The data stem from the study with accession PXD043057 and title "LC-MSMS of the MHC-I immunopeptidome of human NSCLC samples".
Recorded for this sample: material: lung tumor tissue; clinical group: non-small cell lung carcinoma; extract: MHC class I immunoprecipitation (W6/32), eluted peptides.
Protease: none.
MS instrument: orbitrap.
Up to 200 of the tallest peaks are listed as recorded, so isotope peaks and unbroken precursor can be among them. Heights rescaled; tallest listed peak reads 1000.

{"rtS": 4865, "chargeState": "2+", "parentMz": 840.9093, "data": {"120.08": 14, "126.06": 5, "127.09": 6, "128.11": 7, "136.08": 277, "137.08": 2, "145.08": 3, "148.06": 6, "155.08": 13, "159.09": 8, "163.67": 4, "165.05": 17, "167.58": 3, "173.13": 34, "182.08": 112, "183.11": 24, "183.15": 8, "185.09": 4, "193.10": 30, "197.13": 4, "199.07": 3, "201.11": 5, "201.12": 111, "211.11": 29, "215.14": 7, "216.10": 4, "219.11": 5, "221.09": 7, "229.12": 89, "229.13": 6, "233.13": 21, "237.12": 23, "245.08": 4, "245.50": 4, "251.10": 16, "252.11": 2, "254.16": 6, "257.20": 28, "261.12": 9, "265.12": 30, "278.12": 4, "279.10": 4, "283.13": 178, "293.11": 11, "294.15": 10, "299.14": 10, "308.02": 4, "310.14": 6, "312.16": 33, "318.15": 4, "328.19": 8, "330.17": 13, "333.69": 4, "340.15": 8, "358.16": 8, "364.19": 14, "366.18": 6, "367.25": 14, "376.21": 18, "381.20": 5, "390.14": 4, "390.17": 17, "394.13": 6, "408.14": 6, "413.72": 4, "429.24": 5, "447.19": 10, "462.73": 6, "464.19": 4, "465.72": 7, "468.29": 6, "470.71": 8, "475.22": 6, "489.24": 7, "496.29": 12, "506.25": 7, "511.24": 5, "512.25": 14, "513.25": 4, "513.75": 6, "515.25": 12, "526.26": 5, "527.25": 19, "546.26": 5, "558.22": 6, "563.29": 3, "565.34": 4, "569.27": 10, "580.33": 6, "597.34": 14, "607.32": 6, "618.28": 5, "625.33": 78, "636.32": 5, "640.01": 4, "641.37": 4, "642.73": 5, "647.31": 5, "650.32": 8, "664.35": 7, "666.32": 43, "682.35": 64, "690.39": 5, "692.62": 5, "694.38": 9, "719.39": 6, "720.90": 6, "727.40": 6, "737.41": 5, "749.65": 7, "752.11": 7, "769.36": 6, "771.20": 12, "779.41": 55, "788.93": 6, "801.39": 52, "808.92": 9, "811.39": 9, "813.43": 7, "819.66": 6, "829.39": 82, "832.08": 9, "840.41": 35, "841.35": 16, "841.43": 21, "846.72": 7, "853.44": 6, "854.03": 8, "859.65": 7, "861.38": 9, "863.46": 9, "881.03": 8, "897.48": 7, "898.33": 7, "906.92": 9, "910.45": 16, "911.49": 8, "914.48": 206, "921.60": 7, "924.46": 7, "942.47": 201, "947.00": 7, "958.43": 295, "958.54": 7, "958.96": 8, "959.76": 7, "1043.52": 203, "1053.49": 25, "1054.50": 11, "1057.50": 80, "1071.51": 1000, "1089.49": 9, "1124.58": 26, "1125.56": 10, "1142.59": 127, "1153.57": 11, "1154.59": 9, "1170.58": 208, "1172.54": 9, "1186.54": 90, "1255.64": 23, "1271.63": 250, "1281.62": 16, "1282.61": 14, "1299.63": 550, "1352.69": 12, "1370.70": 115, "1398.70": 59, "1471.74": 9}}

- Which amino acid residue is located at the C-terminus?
  That is tyrosine (Y).

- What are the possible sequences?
  LPREEGPYEVEVTY - 99%

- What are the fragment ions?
  int. GP-CO = 127.09, imm Y = 136.08, imm Y M+1 = 137.08, int. GP = 155.08, int. VT-CO = 173.13, y1 = 182.08, int. VT-H2O = 183.11, a2 = 183.15, int. VT = 201.12, int. EV-H2O = 211.11, int. EV = 229.12, int. PY-CO = 233.13, int. PR = 254.16, int. PY = 261.12, y2-H2O = 265.12, y2 = 283.13, int. YE = 293.11, int. EVT-H2O = 312.16, int. GPY = 318.15, int. VEV = 328.19, int. EVT = 330.17, int. EVE-H2O = 340.15, int. EVE = 358.16, y3-H2O = 364.19, b3 = 367.25, b7-H2O++ = 381.20, int. PYE = 390.17, int. VEVT = 429.24, int. EGPY = 447.19, b8-H2O++ = 462.73, a4 = 468.29, int. PYEV = 489.24, b4 = 496.29, y4 = 511.24, int. PREE = 512.25, int. PREE M+1 = 513.25, b9-H2O++ = 527.25, a5 = 597.34, b5-H2O = 607.32, int. PYEVE = 618.28, b5 = 625.33, b11++ = 650.32, b6-H2O = 664.35, int. PREEGP = 666.32, b6 = 682.35, b7 = 779.41, a8 = 914.48, b8-H2O = 924.46, b8 = 942.47, a9 = 1043.52, b9-H2O = 1053.49, b9-H2O M+1 = 1054.50, b9 = 1071.51, a10 = 1142.59, b10 = 1170.58, a11 = 1271.63, b11-H2O = 1281.62, b11-H2O M+1 = 1282.61, b11 = 1299.63, a12 = 1370.70, b12 = 1398.70

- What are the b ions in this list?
  b3, b4, b5, b6, b7, b8, b9, b10, b11 and b12.

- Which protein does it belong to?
  Filamin-A (FLNA, P21333), residues 1034 to 1047.

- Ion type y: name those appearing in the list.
  y1, y2 and y4.

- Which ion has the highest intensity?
  The ion at m/z 1071.51 is b9, corresponding to the first 9 residues (LPREEGPYE), charge 1+.